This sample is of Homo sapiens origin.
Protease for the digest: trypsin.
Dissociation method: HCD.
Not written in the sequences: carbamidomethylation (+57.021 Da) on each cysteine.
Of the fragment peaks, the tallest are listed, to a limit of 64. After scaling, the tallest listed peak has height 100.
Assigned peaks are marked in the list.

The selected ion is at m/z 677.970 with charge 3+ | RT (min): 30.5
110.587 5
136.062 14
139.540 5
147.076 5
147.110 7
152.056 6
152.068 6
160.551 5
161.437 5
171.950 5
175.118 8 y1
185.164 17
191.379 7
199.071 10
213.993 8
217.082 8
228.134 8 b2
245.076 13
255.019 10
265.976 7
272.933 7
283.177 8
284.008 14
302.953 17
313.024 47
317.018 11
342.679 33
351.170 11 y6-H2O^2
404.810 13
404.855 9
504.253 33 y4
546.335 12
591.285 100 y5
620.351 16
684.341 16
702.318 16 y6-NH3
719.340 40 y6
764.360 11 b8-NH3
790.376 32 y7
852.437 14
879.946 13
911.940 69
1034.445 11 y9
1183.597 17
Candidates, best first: {"LNGPGENVSEDEAQSSNQR via the M+1 peak": 0.90}
Mods: none
Calculated monoisotopic mass: 2029.8937 Da
Intensity explained: 37%
Measured neutral mass: 2030.888 Da (M+1 peak)